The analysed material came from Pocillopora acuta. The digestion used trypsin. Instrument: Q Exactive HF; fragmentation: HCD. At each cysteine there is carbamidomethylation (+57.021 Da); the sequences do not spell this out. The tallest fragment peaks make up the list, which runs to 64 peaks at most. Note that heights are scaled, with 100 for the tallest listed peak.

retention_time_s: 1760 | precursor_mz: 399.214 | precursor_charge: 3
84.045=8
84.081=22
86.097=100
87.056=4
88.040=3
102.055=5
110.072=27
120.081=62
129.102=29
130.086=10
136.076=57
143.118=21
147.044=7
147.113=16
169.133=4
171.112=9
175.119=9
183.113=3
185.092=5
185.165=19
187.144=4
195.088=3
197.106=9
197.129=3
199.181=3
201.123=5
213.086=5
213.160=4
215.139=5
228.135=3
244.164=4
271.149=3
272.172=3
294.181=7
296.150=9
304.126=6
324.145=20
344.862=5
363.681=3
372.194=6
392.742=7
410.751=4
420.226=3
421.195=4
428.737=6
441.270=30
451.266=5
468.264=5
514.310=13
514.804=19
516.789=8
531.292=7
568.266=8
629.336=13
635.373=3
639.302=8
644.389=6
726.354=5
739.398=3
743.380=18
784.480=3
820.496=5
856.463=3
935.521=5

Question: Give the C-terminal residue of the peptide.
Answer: K, lysine.

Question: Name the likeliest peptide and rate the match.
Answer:
- YPDGKDLLFK [fairly confident]

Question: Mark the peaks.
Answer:
84.081  imm. K-NH3
86.097  imm. L/I
88.040  imm. D
120.081  imm. F
129.102  y1-H2O
130.086  y1-NH3
136.076  imm. Y
147.113  y1
294.181  y2
344.862  y9(3+)
410.751  y7(2+)
468.264  y8(2+)
516.789  y9(2+)
635.373  y5
820.496  y7
935.521  y8